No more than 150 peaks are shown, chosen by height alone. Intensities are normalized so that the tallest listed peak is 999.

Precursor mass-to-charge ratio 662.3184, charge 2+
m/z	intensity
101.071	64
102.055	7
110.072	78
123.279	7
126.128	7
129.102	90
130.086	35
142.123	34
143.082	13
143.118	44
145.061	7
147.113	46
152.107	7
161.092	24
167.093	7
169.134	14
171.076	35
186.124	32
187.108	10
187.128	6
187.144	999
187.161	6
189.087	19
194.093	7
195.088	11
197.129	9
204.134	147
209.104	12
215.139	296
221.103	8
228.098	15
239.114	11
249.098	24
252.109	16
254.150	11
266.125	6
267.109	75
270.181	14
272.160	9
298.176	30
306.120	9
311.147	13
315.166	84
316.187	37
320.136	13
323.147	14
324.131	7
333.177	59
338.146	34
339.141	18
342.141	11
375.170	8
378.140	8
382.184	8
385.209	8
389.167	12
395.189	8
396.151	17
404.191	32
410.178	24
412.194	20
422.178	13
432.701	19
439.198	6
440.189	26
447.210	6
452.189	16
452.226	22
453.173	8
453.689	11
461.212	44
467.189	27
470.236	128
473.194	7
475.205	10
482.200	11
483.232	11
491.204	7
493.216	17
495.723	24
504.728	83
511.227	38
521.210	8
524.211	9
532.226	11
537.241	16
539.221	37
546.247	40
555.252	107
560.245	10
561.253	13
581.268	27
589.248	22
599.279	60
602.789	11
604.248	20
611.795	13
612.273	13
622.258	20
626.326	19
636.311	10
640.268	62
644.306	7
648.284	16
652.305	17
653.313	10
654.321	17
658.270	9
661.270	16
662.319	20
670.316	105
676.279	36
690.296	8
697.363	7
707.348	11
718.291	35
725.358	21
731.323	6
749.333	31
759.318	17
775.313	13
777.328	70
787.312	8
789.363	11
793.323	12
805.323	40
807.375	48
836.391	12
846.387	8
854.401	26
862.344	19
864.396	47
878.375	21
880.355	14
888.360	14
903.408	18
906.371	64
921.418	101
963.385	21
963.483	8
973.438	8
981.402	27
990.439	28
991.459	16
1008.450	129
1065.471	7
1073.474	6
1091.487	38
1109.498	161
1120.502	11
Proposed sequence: TLTSGGHAEHEGK [very high]
PTMs: none | Chemical formula: C54H86N18O21 | Theoretical neutral mass: 1322.6215 Da | Explained intensity: 75% | Cleavages seen: 12 of 12 | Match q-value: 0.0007 | From protein: Cysteine-rich protein 1 (Crip1, P63254) | Location: 37-49 | Neutral mass: 1322.622 Da | Residues the ladder does not order: none
Identified fragments:
y1	147.113
y2	204.134
y3	333.177
y4	470.236
y5	599.279
y6	670.316
y7	807.375
y7++	404.191
y8	864.396
y8++	432.701
y9	921.418
y9++	461.212
y10	1008.450
y10++	504.728
y11	1109.498
y11++	555.252
y12++	611.795
b2	215.139
b3	316.187
b7	654.321
b8	725.358
b9	854.401
b10	991.459
b11	1120.502
y1-H2O	129.102
y1-NH3	130.086
y2-H2O	186.124
y2-NH3	187.108
y3-H2O	315.166
y4-H2O	452.226
y5-H2O	581.268
y6-H2O	652.305
y7-H2O	789.363
y7-H2O++	395.189
y8-H2O	846.387
y9-H2O	903.408
y10-H2O	990.439
y10-H2O++	495.723
y11-H2O	1091.487
y11-H2O++	546.247
y12-H2O++	602.789
b2-H2O	197.129
b3-H2O	298.176
b4-H2O	385.209
b7-H2O	636.311
b8-H2O	707.348
b9-H2O	836.391
a2	187.144
a7	626.326
a8	697.363
precursor++	662.319
int SG	145.061
int TS-CO	161.092
int GH-CO	167.093
int TS-H2O	171.076
int TS	189.087
int GH	195.088
int HA	209.104
int EH-CO	239.114
int EH-H2O	249.098
int GGH	252.109
int GHA	266.125
int EH	267.109
int HEG-H2O	306.120
int HAE-H2O	320.136
int GGHA	323.147
int HEG	324.131
int HAE	338.146
int SGGH	339.141
int EHE-H2O	378.140
int EHE	396.151
int EHEG	453.173
int AEHE	467.189
int HAEH	475.205
imm E	102.055
imm H	110.072
y2-H2O isotope	187.128
y6-H2O isotope	653.313

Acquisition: Organism(s): Mus musculus. Experimental condition: treatment: germ-free. Proteins were subjected to digestion with trypsin. Which fragmentation method? HCD.